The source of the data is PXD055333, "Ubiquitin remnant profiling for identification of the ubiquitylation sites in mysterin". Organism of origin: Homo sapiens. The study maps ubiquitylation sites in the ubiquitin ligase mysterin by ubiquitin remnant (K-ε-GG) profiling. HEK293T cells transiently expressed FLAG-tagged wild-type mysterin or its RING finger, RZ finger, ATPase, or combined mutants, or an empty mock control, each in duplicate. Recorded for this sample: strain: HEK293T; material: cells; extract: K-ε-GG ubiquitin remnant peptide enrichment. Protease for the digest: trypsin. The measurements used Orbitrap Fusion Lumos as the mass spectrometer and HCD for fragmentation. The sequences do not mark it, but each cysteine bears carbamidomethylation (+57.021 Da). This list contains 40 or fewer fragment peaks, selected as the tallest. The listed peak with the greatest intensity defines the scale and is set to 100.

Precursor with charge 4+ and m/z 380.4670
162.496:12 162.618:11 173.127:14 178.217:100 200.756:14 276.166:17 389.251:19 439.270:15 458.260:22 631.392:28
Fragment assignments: 276.166: y2, 389.251: y3, 631.392: y4, 458.260: b4
Likeliest peptide: DKTIIMWK[+114.0429]LTR - high
PTMs: a diglycine remnant of ubiquitin on K8
Formula: C68H115N19O18S
Monoisotopic mass: 1517.8388 Da
Error: +0.0 ppm
Bonds covered: 4 of 10
Species: Homo sapiens
Neutral mass: 1517.839 Da